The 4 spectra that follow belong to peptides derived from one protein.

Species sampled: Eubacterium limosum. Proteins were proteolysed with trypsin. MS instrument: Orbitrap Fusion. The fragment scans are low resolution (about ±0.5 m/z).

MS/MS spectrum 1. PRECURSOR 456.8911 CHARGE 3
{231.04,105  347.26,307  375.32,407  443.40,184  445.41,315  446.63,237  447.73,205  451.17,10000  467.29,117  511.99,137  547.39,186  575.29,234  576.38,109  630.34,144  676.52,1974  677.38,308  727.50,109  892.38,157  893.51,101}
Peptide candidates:
1) QFAHYFDLAEK	confident
Explained peaks: prec-H2O(3+) at 451.17, y5 at 575.29, y5+i at 576.38

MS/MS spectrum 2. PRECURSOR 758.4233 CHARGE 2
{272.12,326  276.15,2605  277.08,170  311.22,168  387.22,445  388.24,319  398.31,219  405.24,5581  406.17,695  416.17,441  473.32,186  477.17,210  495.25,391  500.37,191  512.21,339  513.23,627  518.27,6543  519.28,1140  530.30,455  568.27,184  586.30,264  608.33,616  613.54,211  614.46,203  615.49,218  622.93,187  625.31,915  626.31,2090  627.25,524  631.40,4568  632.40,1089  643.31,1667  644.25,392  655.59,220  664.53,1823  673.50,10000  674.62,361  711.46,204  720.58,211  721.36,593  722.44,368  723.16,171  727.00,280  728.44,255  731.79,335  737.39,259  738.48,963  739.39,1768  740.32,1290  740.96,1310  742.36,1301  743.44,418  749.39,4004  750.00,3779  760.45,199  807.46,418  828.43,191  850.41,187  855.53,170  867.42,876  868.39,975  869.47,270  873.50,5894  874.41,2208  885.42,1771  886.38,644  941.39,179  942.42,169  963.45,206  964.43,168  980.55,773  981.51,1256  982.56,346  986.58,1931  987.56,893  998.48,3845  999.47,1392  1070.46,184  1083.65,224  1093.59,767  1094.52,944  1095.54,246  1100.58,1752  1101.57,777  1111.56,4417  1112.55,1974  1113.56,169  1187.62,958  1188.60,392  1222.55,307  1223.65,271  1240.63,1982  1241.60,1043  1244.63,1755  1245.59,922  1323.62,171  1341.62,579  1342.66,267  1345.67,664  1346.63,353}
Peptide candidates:
1) GITGSNLLEILETR	confident
Explained peaks: y12(2+) at 673.50, y4 at 518.27, y7 at 873.50, y3 at 405.24, y5 at 631.40, b11 at 1111.56, prec-H2O(2+) at 749.39, b10 at 998.48, y2 at 276.15, y7+i at 874.41, b7-NH3 at 626.31, b12 at 1240.63, b11+i at 1112.55, y8 at 986.58, y12-H2O(2+) at 664.53, b9 at 885.42, b8-NH3 at 739.39, y11 at 1244.63, y9 at 1100.58, b7 at 643.31, b10+i at 999.47, y6-H2O at 742.36, b10-NH3 at 981.51, y4+i at 519.28, y5+i at 632.40, b12+i at 1241.60, b9-NH3 at 868.39, b8-H2O at 738.48, y10 at 1187.62, b11-NH3 at 1094.52, y11+i at 1245.59, b7-H2O at 625.31, y8+i at 987.56, b9-H2O at 867.42, y9+i at 1101.57, b10-H2O at 980.55, b11-H2O at 1093.59, y3+i at 406.17, y12 at 1345.67, b9+i at 886.38, b6-NH3 at 513.23, b13 at 1341.62, b7-NH3+i at 627.25, b6 at 530.30, y3-H2O at 387.22, b5 at 416.17, y10+i at 1188.60, b7+i at 644.25, y12+i at 1346.63, b10-NH3+i at 982.56, b6-H2O at 512.21, b3 at 272.12, b12-H2O at 1222.55, b9-NH3+i at 869.47, b13+i at 1342.66, a8 at 728.44, b11-NH3+i at 1095.54, b5-H2O at 398.31, y6 at 760.45

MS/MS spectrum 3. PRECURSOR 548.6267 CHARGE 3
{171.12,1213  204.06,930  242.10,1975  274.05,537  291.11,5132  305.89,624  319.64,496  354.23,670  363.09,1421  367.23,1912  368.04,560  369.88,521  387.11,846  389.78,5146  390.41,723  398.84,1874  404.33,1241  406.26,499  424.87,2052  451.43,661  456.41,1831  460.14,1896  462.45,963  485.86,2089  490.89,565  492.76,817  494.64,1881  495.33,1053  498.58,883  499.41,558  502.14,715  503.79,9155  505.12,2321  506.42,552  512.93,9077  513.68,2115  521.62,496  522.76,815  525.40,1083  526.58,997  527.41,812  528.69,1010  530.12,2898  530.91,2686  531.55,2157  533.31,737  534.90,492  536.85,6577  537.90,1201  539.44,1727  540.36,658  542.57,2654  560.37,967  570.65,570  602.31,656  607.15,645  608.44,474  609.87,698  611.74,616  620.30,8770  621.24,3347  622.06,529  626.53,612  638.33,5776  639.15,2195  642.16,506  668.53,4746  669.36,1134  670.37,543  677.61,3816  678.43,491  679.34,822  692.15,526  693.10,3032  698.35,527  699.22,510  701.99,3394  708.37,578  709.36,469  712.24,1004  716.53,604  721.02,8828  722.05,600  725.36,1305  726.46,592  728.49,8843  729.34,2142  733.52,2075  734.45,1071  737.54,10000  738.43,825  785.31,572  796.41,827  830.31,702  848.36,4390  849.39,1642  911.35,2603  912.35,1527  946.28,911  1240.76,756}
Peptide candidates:
1) AVAPWLSADLDTLSGK	confident
Explained peaks: y14(2+) at 737.54, y10(2+) at 503.79, b10(2+) at 512.93, y14-H2O(2+) at 728.49, b14(2+) at 721.02, y6 at 620.30, b6 at 638.33, b8-H2O(2+) at 389.78, y3 at 291.11, b13-H2O(2+) at 668.53, y8 at 848.36, b13(2+) at 677.61, y13(2+) at 701.99, y6+i at 621.24, prec-H2O(3+) at 542.57, b9 at 911.35, y5 at 505.12, b6+i at 639.15, y8(2+) at 424.87, b3 at 242.10, y7(2+) at 367.23, y9(2+) at 460.14, y10-H2O(2+) at 494.64, b8(2+) at 398.84, b9(2+) at 456.41, y8+i at 849.39, b9+i at 912.35, b7 at 725.36, y4 at 404.33, b2 at 171.12, y11(2+) at 560.37, y2 at 204.06, b8 at 796.41, y6-H2O at 602.31, b12-H2O(2+) at 611.74, b7+i at 726.46, y3-NH3 at 274.05

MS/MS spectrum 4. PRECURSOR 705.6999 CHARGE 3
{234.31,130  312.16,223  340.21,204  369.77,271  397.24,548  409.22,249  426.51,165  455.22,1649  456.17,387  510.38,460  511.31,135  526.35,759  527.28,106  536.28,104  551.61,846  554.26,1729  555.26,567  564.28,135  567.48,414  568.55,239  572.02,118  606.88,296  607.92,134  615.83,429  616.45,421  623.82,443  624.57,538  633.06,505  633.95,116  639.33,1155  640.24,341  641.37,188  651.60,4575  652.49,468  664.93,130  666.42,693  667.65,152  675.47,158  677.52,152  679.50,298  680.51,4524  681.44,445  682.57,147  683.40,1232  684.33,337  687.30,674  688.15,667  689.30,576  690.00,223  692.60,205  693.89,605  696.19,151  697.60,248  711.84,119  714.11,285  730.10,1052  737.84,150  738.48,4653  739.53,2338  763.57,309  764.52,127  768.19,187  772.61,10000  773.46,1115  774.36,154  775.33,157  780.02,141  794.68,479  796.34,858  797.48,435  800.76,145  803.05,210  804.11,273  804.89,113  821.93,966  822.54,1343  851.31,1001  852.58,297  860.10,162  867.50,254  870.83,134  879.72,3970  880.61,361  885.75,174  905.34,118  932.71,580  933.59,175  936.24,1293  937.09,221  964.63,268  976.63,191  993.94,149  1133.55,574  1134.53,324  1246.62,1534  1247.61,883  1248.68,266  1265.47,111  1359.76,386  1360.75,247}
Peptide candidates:
1) EDIDVEIAEHLIVELYSK	confident
Explained peaks: y13(2+) at 772.61, y6 at 738.48, y11(2+) at 651.60, b12-H2O(2+) at 680.51, y15(2+) at 879.72, y6+i at 739.53, b5-H2O at 554.26, b4-H2O at 455.22, b11-H2O at 1246.62, y16(2+) at 936.24, b6-H2O at 683.40, y5 at 639.33, b13-H2O(2+) at 730.10, y7 or b15-H2O(2+) at 851.31, y14(2+) at 821.93, b11-H2O+i at 1247.61, b7-H2O at 796.34, y9(2+) at 551.61, b10-H2O at 1133.55, b5-H2O+i at 555.26, y3 at 397.24, b11(2+) at 633.06, y4 at 510.38, b7-H2O+i at 797.48, y10(2+) at 615.83, b4-H2O+i at 456.17, y5+i at 640.24, b6-H2O+i at 684.33, b10-H2O+i at 1134.53, y6(2+) at 369.77, y8 at 964.63, b8-H2O at 867.50, b3-H2O at 340.21, y4+i at 511.31

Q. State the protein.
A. Small ribosomal subunit protein uS4 (rpsD, A0AAC9QTD9).

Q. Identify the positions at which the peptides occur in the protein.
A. QFAHYFDLAEK (74-84), GITGSNLLEILETR (87-100), AVAPWLSADLDTLSGK (169-184), EDIDVEIAEHLIVELYSK (192-209).

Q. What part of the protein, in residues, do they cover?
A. 59/209 residues (28%).